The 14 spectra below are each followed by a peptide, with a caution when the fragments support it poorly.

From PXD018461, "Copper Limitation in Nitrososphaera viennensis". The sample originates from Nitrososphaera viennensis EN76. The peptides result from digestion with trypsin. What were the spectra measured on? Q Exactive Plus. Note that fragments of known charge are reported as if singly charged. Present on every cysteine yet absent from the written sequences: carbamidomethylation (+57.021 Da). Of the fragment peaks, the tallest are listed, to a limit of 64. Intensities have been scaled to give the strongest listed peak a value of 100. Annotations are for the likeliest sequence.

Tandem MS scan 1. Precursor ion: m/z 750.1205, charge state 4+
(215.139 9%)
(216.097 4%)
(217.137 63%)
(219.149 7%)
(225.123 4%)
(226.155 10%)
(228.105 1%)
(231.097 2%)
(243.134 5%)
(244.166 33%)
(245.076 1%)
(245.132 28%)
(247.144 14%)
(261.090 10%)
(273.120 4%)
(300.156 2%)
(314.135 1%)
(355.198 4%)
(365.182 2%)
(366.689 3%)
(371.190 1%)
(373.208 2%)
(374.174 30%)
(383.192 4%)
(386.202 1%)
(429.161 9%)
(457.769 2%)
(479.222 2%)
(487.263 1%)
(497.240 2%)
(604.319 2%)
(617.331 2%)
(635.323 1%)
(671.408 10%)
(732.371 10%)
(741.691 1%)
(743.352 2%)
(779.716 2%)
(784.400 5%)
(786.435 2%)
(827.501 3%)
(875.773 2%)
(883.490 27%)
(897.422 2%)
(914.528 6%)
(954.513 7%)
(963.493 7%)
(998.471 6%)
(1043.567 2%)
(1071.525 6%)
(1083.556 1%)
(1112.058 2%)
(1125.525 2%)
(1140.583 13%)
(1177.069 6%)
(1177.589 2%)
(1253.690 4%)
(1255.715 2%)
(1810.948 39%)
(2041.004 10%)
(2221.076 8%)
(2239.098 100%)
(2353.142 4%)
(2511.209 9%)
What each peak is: y2 at 244.166, y3 at 373.208, y6 at 671.408, y8 at 827.501, y9 at 914.528, y9++ at 457.769, y10 at 1043.567, y16 at 1810.948, y16+++ at 604.319, y17++ at 963.493, y18 at 2041.004, y19++ at 1071.525, y20 at 2239.098, y21 at 2353.142, y21++ at 1177.069, y23 at 2511.209, b2 at 245.132, b3 at 374.174, b4 at 487.263, y2-H2O at 226.155, y3-H2O at 355.198, y20-H2O at 2221.076, a2 at 217.137, EL-CO internal at 215.139, TN internal at 216.097, EL-H2O internal at 225.123, EL internal at 243.134, ME internal at 261.090, GTN internal at 273.120, ELG internal at 300.156, PTD internal at 314.135, LGTN internal at 386.202, PTDD internal at 429.161
Putative peptide: LMELGTNPTDDPARWEQESGVGKLEPK
Estimated probability: 0.99

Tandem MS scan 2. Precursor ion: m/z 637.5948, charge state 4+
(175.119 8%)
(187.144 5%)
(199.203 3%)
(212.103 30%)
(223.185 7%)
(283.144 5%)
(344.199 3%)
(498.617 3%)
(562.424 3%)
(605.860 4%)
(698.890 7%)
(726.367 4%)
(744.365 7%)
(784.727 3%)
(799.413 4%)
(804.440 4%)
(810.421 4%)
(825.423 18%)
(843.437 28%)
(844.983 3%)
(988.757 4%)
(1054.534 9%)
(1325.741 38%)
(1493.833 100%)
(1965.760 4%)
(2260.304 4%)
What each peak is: y1 at 175.119, y10++ at 605.860, y11 at 1325.741, y12++ at 698.890, y13 at 1493.833, y13+++ at 498.617, y14++ at 804.440, b7 at 744.365, b8 at 843.437, b10 at 1054.534, b3-H2O at 344.199, b8-H2O at 825.423, a2 at 187.144, PN internal at 212.103
Putative peptide: LTFSHGTVPNPADAILHIFQGRR
Estimated probability: 0.90

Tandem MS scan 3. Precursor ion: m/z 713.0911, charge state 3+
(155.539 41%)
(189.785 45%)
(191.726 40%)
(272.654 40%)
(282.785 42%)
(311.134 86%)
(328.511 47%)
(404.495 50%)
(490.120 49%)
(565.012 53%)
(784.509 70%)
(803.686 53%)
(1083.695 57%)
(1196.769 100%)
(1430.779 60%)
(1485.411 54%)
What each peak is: y9 at 1083.695, y10 at 1196.769, b3-H2O at 311.134
Putative peptide: EAQELASIVIAEKIIQILR
Estimated probability: 0.60

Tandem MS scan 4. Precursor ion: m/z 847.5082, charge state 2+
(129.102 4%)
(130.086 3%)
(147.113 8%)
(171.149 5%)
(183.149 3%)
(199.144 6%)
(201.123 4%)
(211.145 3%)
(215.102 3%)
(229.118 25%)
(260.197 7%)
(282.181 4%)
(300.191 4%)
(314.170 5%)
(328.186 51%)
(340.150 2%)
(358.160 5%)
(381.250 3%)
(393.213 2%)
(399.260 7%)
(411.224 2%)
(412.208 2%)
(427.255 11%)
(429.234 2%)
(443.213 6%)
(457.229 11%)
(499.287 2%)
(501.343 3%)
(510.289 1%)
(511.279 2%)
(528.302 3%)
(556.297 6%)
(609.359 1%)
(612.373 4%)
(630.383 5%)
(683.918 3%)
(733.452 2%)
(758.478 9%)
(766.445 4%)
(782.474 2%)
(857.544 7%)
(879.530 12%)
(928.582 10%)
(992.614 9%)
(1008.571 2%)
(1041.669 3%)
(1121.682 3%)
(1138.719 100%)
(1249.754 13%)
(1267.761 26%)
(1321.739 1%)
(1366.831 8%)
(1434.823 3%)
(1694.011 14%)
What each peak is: y1 at 147.113, y2 at 260.197, y4 at 501.343, y5 at 630.383, y6 at 758.478, y7 at 857.544, y8 at 928.582, y9 at 1041.669, y10 at 1138.719, y11 at 1267.761, y12 at 1366.831, y12++ at 683.918, y13++ at 733.452, b2 at 229.118, b3 at 328.186, b4 at 427.255, b5 at 556.297, b12 at 1321.739, b13 at 1434.823, y1-H2O at 129.102, y1-NH3 at 130.086, y5-H2O at 612.373, y11-H2O at 1249.754, a2 at 201.123, a3 at 300.191, a4 at 399.260, a5 at 528.302, prec at 1694.011, VV-CO internal at 171.149, PL-CO internal at 183.149, VV internal at 199.144, PL internal at 211.145, DV internal at 215.102, PLA internal at 282.181, DVV internal at 314.170, PLAV internal at 381.250, EPLA internal at 411.224, DVVE internal at 443.213, KEQI internal at 499.287
Putative peptide: LDVVEPLAVKEQIIK
Estimated probability: 0.99

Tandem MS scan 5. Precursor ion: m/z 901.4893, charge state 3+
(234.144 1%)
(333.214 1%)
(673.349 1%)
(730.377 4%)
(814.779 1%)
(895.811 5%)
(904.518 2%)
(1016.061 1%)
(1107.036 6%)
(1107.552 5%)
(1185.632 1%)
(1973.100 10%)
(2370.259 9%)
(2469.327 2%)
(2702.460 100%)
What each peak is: y2 at 234.144, y3 at 333.214, y6 at 673.349, y7 at 730.377, b18 at 1973.100, b22 at 2370.259, b22++ at 1185.632, b23 at 2469.327, prec-NH3+++ at 895.811, prec at 2702.460
Putative peptide: VAEALRQELGRIEGVTLHGPQDVSK
Estimated probability: 0.60

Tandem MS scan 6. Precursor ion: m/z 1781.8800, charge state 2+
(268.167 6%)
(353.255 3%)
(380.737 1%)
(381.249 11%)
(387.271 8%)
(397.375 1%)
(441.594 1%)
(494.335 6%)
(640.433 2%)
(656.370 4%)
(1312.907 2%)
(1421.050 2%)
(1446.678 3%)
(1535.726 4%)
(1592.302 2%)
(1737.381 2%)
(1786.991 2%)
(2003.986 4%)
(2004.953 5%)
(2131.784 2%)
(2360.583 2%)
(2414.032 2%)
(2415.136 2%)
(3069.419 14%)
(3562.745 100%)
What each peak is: y3 at 387.271, y6 at 656.370, y18 at 2003.986, y27 at 3069.419, b3 at 268.167, b4 at 381.249, b5 at 494.335, b13 at 1446.678, a4 at 353.255, prec at 3562.745
Putative peptide: PVAILPDVSEQHCIGCALCVEICTALGPDVLR
Estimated probability: 0.60

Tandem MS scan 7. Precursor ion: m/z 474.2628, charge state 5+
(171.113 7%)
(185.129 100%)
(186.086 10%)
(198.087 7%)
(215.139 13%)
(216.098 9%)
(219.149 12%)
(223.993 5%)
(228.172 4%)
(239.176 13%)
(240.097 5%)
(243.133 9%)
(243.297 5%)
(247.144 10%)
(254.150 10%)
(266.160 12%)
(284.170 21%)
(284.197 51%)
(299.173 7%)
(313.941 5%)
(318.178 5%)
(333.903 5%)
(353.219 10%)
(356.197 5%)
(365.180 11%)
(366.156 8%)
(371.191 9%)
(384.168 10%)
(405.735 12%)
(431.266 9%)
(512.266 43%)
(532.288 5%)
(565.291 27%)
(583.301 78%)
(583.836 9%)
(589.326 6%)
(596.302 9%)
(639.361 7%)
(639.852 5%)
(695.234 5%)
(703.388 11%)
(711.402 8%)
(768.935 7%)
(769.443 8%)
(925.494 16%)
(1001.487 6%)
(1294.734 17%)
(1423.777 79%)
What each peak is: y2 at 284.170, y4 at 512.266, y5 at 583.301, y6 at 711.402, y6++ at 356.197, y7++ at 405.735, y8 at 925.494, y10++ at 583.836, y11 at 1294.734, y12 at 1423.777, y13++ at 768.935, b2 at 185.129, b3 at 284.197, b4 at 431.266, y2-H2O at 266.160, y11-NH3++ at 639.361, y12-H2O++ at 703.388, AV internal at 171.113, NA internal at 186.086, SQ-H2O internal at 198.087, IE-CO internal at 215.139, SQ internal at 216.098, VF-CO internal at 219.149, VK internal at 228.172, IE internal at 243.133, VF internal at 247.144, NAI internal at 299.173, IEQ internal at 371.191, y13++ iso1 at 769.443
Putative peptide: LAVFSQNAIEQLKDVKAPMHK
Estimated probability: 0.99

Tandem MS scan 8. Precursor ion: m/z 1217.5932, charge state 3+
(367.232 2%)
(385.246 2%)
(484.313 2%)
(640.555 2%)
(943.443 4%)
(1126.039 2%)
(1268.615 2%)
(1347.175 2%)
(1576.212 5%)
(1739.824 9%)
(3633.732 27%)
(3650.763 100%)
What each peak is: b4 at 385.246, b5 at 484.313, b4-H2O at 367.232, prec at 3650.763
Putative peptide: VAITVNDNDLNTNPQGTDRTTSGQEYIRVTSDR
Estimated probability: 0.60

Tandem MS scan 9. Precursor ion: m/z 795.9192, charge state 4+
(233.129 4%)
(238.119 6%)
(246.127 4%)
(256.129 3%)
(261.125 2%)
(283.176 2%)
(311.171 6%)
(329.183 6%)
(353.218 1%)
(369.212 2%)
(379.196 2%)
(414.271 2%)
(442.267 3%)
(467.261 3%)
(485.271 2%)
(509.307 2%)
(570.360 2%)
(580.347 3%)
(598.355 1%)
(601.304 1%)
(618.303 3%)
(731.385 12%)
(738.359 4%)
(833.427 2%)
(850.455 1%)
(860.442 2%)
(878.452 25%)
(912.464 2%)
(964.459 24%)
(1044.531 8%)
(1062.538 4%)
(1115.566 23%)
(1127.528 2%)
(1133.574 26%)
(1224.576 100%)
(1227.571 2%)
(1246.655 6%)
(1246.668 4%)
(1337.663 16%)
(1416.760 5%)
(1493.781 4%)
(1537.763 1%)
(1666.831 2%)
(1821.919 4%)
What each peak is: y5 at 601.304, y6 at 738.359, y8 at 964.459, y9 at 1127.528, y10 at 1224.576, y11 at 1337.663, y13 at 1537.763, y15++ at 833.427, y17 at 1821.919, b5 at 618.303, b6 at 731.385, b7 at 878.452, b9 at 1062.538, b10 at 1133.574, b11 at 1246.655, b13 at 1416.760, b7-H2O at 860.442, b9-H2O at 1044.531, b10-H2O at 1115.566, a7 at 850.455, PY-CO internal at 233.129, PSA-H2O internal at 238.119, PSA internal at 256.129, PY internal at 261.125, GASI internal at 329.183, PSAI internal at 369.212
Putative peptide: HTHLEIFPSAILGVGASIIPYPEHNQSPR
Estimated probability: 0.99

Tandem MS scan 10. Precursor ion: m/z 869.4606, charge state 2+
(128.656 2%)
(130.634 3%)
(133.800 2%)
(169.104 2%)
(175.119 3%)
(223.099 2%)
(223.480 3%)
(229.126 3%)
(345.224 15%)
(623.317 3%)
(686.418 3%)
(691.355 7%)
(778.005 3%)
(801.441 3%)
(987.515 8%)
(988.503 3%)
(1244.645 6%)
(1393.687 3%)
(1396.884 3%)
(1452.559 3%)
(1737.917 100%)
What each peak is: y1 at 175.119, y3 at 345.224, y6 at 686.418, y7 at 801.441, y9 at 987.515, y11 at 1244.645, y12++ at 691.355, b6 at 623.317, b13 at 1393.687, y2-NH3 at 229.126, prec at 1737.917
Putative peptide: LGVSHEKADDLIDVAR
Estimated probability: 0.99

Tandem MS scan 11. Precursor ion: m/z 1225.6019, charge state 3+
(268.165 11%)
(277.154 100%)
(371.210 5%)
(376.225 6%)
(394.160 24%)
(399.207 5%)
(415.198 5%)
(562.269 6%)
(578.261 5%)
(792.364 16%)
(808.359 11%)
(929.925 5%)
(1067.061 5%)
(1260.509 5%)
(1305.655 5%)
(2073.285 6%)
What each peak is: y3 at 394.160, y7 at 792.364, b2 at 277.154, b3 at 376.225, PIG internal at 268.165, PIGM internal at 399.207, PIGMY internal at 562.269
Putative peptide: IYVPSYFFNNLSVVDGKHDNIM[Oxidation]TVIPIGMYPD
Estimated probability: 0.50
Lower-ranked matches: IYVPSYFFNNLSVVDGKHDNIMTVIPIGM[Oxidation]YPD, 0.10
Same sequence; the site is what is uncertain.

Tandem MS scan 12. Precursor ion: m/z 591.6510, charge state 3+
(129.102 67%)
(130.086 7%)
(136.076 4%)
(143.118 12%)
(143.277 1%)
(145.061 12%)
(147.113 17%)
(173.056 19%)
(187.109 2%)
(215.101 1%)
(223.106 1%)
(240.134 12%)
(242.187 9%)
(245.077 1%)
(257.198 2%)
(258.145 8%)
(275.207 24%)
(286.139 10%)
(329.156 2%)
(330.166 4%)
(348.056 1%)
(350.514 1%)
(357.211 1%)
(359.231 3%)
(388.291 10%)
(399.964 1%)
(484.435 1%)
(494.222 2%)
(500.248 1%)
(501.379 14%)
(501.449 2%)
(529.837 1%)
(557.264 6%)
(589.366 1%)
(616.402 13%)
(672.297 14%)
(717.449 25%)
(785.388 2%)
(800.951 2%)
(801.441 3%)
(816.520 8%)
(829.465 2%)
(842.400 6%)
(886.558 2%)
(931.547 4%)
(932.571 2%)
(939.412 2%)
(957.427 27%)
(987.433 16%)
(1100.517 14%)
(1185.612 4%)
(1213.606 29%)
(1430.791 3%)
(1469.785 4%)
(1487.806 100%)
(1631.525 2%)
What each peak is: y1 at 147.113, y2 at 275.207, y3 at 388.291, y4 at 501.379, y5 at 616.402, y6 at 717.449, y6++ at 359.231, y7 at 816.520, y8 at 931.547, y12 at 1430.791, y13 at 1487.806, y14++ at 800.951, y15++ at 829.465, b2 at 173.056, b3 at 286.139, b8 at 842.400, b9 at 957.427, y1-H2O at 129.102, y1-NH3 at 130.086, y2-H2O at 257.198, y13-H2O at 1469.785, b9-H2O at 939.412, a2 at 145.061, a3 at 258.145, DV-CO internal at 187.109, DV internal at 215.101, LK internal at 242.187, ED internal at 245.077, GDR internal at 329.156, TDL internal at 330.166, DRVE internal at 500.248
Putative peptide: DGIGDRVEDVTDLLKK
Estimated probability: 0.99

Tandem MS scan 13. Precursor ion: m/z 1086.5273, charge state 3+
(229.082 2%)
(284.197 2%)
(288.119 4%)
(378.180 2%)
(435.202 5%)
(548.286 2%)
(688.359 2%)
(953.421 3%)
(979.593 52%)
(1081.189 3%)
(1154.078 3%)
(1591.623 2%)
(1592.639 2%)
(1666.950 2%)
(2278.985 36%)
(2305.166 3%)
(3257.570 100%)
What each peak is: y3 at 378.180, y4 at 435.202, y5 at 548.286, y9 at 953.421, y14 at 1591.623, y20 at 2278.985, b3 at 284.197, b9 at 979.593, b15 at 1666.950, b20 at 2305.166, prec at 3257.570, PGRFVM internal at 688.359, y14 iso1 at 1592.639
Putative peptide: LGLIPLRTDPGRFVMPHECDCGSTLGCAK
Estimated probability: 0.90

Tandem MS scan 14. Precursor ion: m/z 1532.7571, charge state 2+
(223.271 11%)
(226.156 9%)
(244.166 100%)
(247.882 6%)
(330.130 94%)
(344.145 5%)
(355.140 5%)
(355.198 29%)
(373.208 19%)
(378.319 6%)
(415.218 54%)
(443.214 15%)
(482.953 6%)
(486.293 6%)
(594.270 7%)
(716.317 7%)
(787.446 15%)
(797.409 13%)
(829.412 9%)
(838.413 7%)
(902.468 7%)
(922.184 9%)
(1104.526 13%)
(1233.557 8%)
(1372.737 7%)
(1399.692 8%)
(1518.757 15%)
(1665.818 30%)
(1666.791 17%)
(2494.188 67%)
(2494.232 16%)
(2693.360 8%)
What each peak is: y2 at 244.166, y3 at 373.208, y4 at 486.293, y7 at 787.446, y8 at 902.468, y10 at 1104.526, y11 at 1233.557, y14 at 1518.757, y15 at 1665.818, y22 at 2494.188, b3 at 330.130, b4 at 443.214, b7 at 797.409, b12 at 1399.692, y2-H2O at 226.156, y3-H2O at 355.198, a4 at 415.218, DDI internal at 344.145
Putative peptide: VDDIKPENFDLIFTALESDDAMVIEPK
Estimated probability: 0.99